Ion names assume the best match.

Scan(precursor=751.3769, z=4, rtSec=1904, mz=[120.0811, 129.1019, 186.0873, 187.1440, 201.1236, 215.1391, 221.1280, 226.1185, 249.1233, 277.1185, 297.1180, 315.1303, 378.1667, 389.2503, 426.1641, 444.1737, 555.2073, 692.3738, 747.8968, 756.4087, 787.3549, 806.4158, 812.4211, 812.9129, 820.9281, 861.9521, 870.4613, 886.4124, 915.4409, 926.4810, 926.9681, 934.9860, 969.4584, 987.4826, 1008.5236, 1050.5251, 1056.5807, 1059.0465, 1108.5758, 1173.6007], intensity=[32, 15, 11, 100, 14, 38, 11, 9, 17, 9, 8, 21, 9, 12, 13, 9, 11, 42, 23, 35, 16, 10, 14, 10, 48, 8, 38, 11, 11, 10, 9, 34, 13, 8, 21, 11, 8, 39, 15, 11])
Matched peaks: {"y3": 389.2503, "y10": 1056.5807, "y13++": 692.3738, "y14++": 756.4087, "y15++": 820.9281, "y16++": 870.4613, "y17++": 934.9860, "y18++": 1008.5236, "y19++": 1059.0465, "y20++": 1108.5758, "b2": 215.1391, "b7": 787.3549, "b8": 886.4124, "y1-H2O": 129.1019, "y14-NH3++": 747.8968, "y15-NH3++": 812.4211, "y16-NH3++": 861.9521, "y17-NH3++": 926.4810, "y19-NH3++": 1050.5251, "b9-H2O": 969.4584, "a2": 187.1440, "int GQ": 186.0873, "int VT": 201.1236, "int TF-CO": 221.1280, "int PQ": 226.1185, "int TF": 249.1233, "int FE": 277.1185, "int EGQ-H2O": 297.1180, "int EGQ": 315.1303, "int TFE": 378.1667, "int EEGQ": 444.1737, "imm F": 120.0811}
Proposed peptide: TLEEGQEVTFEVEQGNRGPQATNVNKK [strong]
Modified residues: none
Elemental formula: C126H204N38O47
Precursor error: +1.5 ppm
Backbone bonds with an ion: 11 of 26
Order not fixed by the main ion series: T1-L2, E3-E7, G15-R17, G18-V24, N25-K27

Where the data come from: Protein cleavage by trypsin. Acquisition details: instrument Q Exactive HF, fragmentation HCD.